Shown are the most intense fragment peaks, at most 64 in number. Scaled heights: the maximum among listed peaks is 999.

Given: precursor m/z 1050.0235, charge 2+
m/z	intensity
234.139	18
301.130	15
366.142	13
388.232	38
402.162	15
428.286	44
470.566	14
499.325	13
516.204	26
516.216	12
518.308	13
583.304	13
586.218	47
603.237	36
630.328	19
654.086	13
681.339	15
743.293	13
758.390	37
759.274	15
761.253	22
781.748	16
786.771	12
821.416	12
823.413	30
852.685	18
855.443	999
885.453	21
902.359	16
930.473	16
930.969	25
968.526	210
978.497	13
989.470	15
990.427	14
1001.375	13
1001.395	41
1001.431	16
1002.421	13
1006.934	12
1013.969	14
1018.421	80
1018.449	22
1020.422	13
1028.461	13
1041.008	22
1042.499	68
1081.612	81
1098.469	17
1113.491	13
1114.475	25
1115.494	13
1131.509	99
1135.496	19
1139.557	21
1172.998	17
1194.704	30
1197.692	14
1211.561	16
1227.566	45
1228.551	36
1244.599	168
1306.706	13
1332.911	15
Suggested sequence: TNDANSC(+71.04)QIIIPQNQVNR (confident, 99%)
Modifications: propionamide on C7; Molecular formula: C85H143N29O31S; Calculated monoisotopic mass: 2098.0226 Da; Mass error: +4.7 ppm; Share of listed intensity explained: 71%; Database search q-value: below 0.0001; Neutral mass: 2098.032 Da; Stretches of unproven order: T1-A4, C7-Q8, N14-Q15, V16-R18
Fragment assignments:
234.139	18	unassigned
301.130	15	unassigned
366.142	13	unassigned
388.232	38	y3
402.162	15	b4
428.286	44	unassigned
470.566	14	unassigned
499.325	13	unassigned
516.204	26	b5
516.216	12	unassigned
518.308	13	unassigned
583.304	13	unassigned
586.218	47	unassigned
603.237	36	b6
630.328	19	y5
654.086	13	unassigned
681.339	15	unassigned
743.293	13	unassigned
758.390	37	y6
759.274	15	b7-H2O
761.253	22	unassigned
781.748	16	unassigned
786.771	12	unassigned
821.416	12	unassigned
823.413	30	unassigned
852.685	18	unassigned
855.443	999	y7
885.453	21	unassigned
902.359	16	unassigned
930.473	16	unassigned
930.969	25	unassigned
968.526	210	y8
978.497	13	unassigned
989.470	15	unassigned
990.427	14	a9
1001.375	13	unassigned
1001.395	41	b9-NH3
1001.431	16	unassigned
1002.421	13	unassigned
1006.934	12	unassigned
1013.969	14	unassigned
1018.421	80	b9
1018.449	22	unassigned
1020.422	13	unassigned
1028.461	13	unassigned
1041.008	22	prec-H2O 2+
1042.499	68	unassigned
1081.612	81	y9
1098.469	17	unassigned
1113.491	13	b10-H2O
1114.475	25	b10-NH3
1115.494	13	unassigned
1131.509	99	b10
1135.496	19	unassigned
1139.557	21	unassigned
1172.998	17	unassigned
1194.704	30	y10
1197.692	14	unassigned
1211.561	16	unassigned
1227.566	45	b11-NH3
1228.551	36	unassigned
1244.599	168	b11
1306.706	13	unassigned
1332.911	15	unassigned

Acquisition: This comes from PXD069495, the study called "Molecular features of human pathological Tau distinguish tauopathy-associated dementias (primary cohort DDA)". Sample organism: Homo sapiens. The sample: material: cerebral cortex; clinical group: chronic traumatic encephalopathy; extract: sarkosyl-insoluble fraction. Protease for the digest: trypsin. Tandem mass spectra were obtained on timsTOF Pro.